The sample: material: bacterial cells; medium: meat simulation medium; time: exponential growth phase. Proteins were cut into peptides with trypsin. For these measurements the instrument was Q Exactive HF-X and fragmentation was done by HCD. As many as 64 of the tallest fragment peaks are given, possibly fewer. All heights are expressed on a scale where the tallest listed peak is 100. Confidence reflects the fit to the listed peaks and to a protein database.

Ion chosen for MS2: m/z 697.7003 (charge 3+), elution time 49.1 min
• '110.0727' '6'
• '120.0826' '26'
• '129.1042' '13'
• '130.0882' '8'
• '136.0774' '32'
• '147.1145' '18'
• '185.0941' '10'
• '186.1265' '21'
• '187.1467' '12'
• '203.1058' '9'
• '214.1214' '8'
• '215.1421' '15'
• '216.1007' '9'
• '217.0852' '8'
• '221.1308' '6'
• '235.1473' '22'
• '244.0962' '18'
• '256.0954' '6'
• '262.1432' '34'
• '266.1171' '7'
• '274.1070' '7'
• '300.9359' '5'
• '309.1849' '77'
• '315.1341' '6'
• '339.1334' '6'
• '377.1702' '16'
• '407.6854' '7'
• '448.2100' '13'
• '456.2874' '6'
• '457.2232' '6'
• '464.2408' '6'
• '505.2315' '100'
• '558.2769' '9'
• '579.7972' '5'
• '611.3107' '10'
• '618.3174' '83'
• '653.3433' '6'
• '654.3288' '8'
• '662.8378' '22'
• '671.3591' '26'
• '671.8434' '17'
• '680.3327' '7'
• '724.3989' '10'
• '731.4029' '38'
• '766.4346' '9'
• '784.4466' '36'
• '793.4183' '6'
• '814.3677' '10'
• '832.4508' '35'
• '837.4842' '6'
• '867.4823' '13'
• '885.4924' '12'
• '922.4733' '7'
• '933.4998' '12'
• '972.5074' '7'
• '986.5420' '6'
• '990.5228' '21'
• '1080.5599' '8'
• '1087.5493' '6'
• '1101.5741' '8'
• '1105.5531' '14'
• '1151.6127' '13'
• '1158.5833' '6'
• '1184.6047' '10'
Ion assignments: y1 +K at 147.1145, y2 +D at 262.1432, y3 +D at 377.1702, y4 +A at 448.2100, y5 +G at 505.2315, y6 +L at 618.3174, y7 +L at 731.4029, y8 +T at 832.4508, y9 +T at 933.4998, y10 +G at 990.5228, y11 +D at 1105.5531, y13 2+ +TT at 654.3288, b4 at 457.2232, b5 +T at 558.2769, b6 +L at 671.3591, b7 +I at 784.4466, b8 +T at 885.4924, b9 +T at 986.5420, b10 +D at 1101.5741, b11 +G at 1158.5833, b11 2+ at 579.7972, y1-H2O at 129.1042, y1-NH3 at 130.0882, y10-H2O at 972.5074, y11-H2O at 1087.5493, b6-H2O at 653.3433, b7-H2O at 766.4346, b8-H2O at 867.4823, b13-H2O 2+ at 671.8434, a2 at 235.1473, int(TT-H2O) at 185.0941, int(TL-CO) at 187.1467, int(TT) at 203.1058, int(TL) at 215.1421, int(TD) at 217.0852, int(GAD) at 244.0962, int(TDG-H2O) at 256.0954, int(TDG) at 274.1070, imm(H) at 110.0727, imm(Y) at 136.0774
Proposed peptide: YVGHTLITTDGTTLLGADDK, almost certain, 99%
Mods: none | Chemical formula: C91H147N23O33 | Calculated monoisotopic mass: 2090.0532 Da | Backbone bonds with an ion: 16 of 19 | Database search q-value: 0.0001 | Species: Leuconostoc gasicomitatum | Order taken from the database: Y1-H4